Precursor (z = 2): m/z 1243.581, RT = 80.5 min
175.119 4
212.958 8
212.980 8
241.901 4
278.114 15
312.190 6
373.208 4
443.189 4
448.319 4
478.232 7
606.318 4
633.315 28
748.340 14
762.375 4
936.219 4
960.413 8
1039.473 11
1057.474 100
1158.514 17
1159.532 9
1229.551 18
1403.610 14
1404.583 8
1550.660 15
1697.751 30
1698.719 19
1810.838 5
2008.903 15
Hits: {"YNLSPTIFFC[Propionamide]ATPPDDGNLC[Propionamide]R": "99%"}
Molecular formula: C110H164N28O34S2; Matched intensity: 79%; Cleavages seen: 13 of 20; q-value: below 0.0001; Species: Bos taurus
Marked peaks: y1 = 175.119; b2 = 278.114; internal-PTI = 312.190; b4 = 478.232; y5 = 633.315; y6 = 748.340; y8 = 960.413; y9-18 = 1039.473; y9 = 1057.474; y10 = 1158.514; y11 = 1229.551; y12 = 1403.610; y13 = 1550.660; y14 = 1697.751; y15 = 1810.838; y17 = 2008.903

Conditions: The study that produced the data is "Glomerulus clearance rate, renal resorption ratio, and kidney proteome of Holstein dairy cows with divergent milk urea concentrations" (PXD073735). This sample is of Bos taurus origin. Experimental condition: strain: German Holstein; material: kidney cortex and medulla; medium: total mixed ration, 15% crude protein. The peptides result from digestion with trypsin. The peptides were measured on Q Exactive HF.